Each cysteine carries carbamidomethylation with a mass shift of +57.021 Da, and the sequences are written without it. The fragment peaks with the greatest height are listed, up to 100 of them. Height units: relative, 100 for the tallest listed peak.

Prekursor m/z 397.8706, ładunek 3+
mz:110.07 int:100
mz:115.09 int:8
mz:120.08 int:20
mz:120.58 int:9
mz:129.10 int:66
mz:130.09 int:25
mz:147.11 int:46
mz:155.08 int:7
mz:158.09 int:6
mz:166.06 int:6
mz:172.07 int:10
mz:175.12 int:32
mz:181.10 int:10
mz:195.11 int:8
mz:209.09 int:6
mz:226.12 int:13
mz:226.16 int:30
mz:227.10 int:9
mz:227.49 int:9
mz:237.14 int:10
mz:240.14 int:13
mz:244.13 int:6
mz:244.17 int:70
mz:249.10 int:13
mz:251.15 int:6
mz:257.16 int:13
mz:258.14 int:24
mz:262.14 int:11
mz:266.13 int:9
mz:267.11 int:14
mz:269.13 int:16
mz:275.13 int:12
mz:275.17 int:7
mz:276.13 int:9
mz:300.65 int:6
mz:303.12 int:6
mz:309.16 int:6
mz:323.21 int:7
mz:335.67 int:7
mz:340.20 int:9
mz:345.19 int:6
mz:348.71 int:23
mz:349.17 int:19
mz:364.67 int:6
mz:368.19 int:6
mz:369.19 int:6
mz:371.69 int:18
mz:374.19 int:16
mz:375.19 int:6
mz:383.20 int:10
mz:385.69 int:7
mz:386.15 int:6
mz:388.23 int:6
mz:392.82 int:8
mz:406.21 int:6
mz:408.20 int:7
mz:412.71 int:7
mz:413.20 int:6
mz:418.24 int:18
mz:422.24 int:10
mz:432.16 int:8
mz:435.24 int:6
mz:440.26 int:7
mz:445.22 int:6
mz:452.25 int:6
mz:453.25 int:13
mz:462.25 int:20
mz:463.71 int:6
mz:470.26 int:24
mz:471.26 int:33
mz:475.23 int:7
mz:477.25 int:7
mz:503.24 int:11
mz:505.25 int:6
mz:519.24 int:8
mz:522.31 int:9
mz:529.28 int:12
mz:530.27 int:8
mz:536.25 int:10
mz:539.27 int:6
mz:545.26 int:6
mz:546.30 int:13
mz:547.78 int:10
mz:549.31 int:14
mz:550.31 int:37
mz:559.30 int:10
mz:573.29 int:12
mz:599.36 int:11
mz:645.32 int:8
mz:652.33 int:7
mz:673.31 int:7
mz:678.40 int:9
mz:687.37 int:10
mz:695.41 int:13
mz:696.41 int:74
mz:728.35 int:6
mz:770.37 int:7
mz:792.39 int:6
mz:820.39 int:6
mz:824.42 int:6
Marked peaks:
147.11 y1
275.17 y2
422.24 y3
559.30 y4
687.37 y5
824.42 y6
412.71 y6(2+)
462.25 y7(2+)
547.78 y9(2+)
155.08 b2
269.13 b3
368.19 b4
505.25 b5
770.37 b7
385.69 b7(2+)
129.10 y1-H2O
130.09 y1-NH3
257.16 y2-H2O
258.14 y2-NH3
335.67 y5-NH3(2+)
539.27 y9-NH3(2+)
110.07 imm. H
120.08 imm. F
Match: PGNVHQHFQK, probability 99%
PTMs: none | Precursor mass error: -3.8 ppm | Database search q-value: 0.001 | From protein: Serpin domain-containing protein (LOC786410, F1MMS7) | Position in protein: 111-120

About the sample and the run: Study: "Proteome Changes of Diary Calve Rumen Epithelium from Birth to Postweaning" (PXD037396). Sample organism: Bos taurus. The sample: strain: Holstein; material: rumen epithelium. The proteins were cleaved with trypsin. Note that the data were acquired on Q Exactive HF with HCD fragmentation.